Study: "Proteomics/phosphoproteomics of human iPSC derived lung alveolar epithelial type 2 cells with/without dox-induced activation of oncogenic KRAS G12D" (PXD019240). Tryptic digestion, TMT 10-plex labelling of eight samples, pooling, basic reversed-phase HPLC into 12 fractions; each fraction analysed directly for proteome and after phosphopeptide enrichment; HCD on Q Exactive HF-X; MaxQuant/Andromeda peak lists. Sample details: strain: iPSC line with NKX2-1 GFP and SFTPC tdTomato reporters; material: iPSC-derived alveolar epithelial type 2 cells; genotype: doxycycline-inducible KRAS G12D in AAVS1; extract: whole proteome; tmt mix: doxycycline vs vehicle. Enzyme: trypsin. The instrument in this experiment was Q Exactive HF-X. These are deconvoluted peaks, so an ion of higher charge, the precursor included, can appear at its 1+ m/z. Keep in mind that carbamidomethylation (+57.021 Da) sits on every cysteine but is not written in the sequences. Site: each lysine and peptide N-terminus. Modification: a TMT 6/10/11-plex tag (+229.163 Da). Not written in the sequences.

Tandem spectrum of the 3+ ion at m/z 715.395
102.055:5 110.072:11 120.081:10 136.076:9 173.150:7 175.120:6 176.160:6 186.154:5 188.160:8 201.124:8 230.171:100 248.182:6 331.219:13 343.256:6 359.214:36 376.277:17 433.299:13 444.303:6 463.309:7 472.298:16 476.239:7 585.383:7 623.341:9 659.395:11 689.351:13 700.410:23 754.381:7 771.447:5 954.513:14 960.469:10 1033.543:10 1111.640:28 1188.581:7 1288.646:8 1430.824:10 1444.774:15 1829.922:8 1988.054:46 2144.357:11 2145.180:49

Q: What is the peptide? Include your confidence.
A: EILDAFDKMCSK (0.99)

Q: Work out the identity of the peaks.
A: 102.055 -> imm. E | 120.081 -> imm. F | 230.171 -> tag ion | 331.219 -> a1 | 359.214 -> b1 | 376.277 -> y1 | 444.303 -> a2 | 463.309 -> y2 | 472.298 -> b2 | 585.383 -> b3 | 623.341 -> y3 | 700.410 -> b4 | 754.381 -> y4 | 771.447 -> b5 | 1033.543 -> b7 | 1111.640 -> y5 | 1444.774 -> y8

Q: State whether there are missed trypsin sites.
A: 1 missed: after K8.

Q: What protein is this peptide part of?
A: Prosaposin (PSAP, P07602), residues 337 to 348.